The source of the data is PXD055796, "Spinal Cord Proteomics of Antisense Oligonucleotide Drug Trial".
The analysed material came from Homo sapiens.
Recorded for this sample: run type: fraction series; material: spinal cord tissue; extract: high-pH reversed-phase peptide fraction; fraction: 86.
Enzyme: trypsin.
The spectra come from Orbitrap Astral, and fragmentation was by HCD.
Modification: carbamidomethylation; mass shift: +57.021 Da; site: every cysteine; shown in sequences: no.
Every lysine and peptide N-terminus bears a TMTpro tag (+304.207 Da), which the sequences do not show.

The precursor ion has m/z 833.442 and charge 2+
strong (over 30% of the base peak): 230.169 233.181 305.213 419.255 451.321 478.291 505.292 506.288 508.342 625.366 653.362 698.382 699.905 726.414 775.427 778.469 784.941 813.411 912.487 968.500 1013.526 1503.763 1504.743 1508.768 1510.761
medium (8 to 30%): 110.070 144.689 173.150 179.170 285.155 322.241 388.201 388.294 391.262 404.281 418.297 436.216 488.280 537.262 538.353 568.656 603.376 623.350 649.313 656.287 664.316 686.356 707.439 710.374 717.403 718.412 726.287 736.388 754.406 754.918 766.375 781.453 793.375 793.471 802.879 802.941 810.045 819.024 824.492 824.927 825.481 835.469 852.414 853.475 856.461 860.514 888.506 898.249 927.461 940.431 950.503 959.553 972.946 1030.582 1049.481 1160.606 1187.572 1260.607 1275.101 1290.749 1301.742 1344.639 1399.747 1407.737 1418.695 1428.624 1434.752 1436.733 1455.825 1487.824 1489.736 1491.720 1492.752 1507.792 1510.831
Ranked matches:
#1 NSFTVDCSK (secure)
Formula: C59[13C]14H118N14[15N]4O23S
Calculated mass: 1664.8689 Da
Matched intensity: 40%
Protein match: Filamin-C (FLNC, Q14315)
Assignments:
y1 451.32
y2 538.35
y3 698.38
y4 813.41
y5 912.49
y6 1013.53
y7 1160.61
b1 419.26
b2 506.29
b3 653.36
b4 754.41
b5 853.48
b6 968.50
b2-H2O 488.28
b4-H2O 736.39
b5-H2O 835.47
b6-H2O 950.50
a1 391.26
a2 478.29
a3 625.37
a4 726.41
a5 825.48
parent-NH3(2+) 824.93
intact tag 305.21